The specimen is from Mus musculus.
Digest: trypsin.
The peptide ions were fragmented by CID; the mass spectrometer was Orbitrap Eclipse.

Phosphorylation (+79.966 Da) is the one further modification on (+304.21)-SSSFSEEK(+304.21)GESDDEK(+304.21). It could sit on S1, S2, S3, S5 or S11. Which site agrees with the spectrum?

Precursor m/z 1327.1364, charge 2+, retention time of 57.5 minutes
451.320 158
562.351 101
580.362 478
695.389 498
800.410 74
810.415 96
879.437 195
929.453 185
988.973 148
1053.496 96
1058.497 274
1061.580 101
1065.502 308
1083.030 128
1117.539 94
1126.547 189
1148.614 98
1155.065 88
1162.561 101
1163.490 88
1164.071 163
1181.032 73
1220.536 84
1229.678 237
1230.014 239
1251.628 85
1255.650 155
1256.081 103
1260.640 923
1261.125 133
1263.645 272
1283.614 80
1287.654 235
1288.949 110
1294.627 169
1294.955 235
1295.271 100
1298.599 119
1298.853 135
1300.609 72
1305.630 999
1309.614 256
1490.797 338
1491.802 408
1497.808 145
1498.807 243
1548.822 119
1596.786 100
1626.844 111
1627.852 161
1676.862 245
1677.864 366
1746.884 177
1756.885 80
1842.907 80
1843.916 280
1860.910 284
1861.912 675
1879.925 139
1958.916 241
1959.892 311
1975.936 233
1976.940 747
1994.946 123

(+304.21)-SSSFSEEK(+304.21)GES(+79.97)DDEK(+304.21), with S11 as the site. What is seen for b7 at 1058.497, b8 at 1490.797 and b10 at 1676.862 fits S11 and does not fit S5. b7 at 1058.497, b8 at 1490.797 and b10 at 1676.862 will fit S11 but will not fit S3. For b7 at 1058.497, b8 at 1490.797 and b10 at 1676.862, S11 gives a match and placement on S2 gives none.

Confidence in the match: 99%
Annotated peaks: 451.320 [y1]; 580.362 [y2]; 695.389 [y3]; 810.415 [y4]; 800.410 [b5]; 929.453 [b6]; 1058.497 [b7]; 1490.797 [b8]; 1676.862 [b10]; 562.351 [y2-H2O]; 879.437 [y5-H3PO4]; 1065.502 [y7-H3PO4]; 1497.808 [y8-H3PO4]; 1626.844 [y9-H3PO4]; 1842.907 [y11-H3PO4]; 1860.910 [b12-H3PO4]; 1975.936 [b13-H3PO4]; 1491.802 [b8+i]; 1498.807 [y8-H3PO4+i]; 1627.852 [y9-H3PO4+i]; 1677.864 [b10+i]